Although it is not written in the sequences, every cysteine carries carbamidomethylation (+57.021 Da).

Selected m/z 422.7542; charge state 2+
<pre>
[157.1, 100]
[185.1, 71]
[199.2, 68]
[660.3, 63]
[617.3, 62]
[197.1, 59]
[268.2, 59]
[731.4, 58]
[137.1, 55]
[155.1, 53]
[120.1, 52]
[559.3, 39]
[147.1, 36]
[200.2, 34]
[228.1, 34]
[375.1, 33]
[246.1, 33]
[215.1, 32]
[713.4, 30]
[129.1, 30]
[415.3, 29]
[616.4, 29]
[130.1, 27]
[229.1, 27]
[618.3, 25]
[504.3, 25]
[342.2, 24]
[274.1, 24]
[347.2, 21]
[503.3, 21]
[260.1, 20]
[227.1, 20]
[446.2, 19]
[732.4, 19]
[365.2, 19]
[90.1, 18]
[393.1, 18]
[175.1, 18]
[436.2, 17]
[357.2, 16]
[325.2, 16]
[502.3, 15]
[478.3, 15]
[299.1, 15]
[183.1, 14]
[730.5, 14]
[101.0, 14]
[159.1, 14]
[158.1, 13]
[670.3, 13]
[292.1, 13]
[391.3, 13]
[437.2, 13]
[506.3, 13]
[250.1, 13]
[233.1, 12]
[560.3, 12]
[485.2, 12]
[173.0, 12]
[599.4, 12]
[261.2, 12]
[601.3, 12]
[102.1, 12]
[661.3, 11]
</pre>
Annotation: a2 157.1, b2 185.1, y6 660.3, y2 268.2, y7 731.4, y1-H2O 137.1, y1 155.1, F immonium 120.1, y5 559.3, y3 415.3, y7 isotope 732.4, b4-H2O 325.2, y4 502.3, y2-H2O 250.1, y5 isotope 560.3, y6 isotope 661.3
Best hit: IATGSFLK(+8), confident
Modified residues: a heavy SILAC label on K8
Formula: C33[13C]6H65N7[15N]2O11
Calculated mass: 843.4946 Da
Explained intensity: 38%
Bond coverage: 7 of 7
Species: Homo sapiens
Precursor neutral mass: 843.494 Da

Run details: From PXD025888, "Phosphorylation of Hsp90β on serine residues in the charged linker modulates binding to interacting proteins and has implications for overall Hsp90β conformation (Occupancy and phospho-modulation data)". Source species: Homo sapiens. Tandem mass spectra were obtained on Orbitrap Fusion. MS2 resolution: low (0.5 m/z tolerance).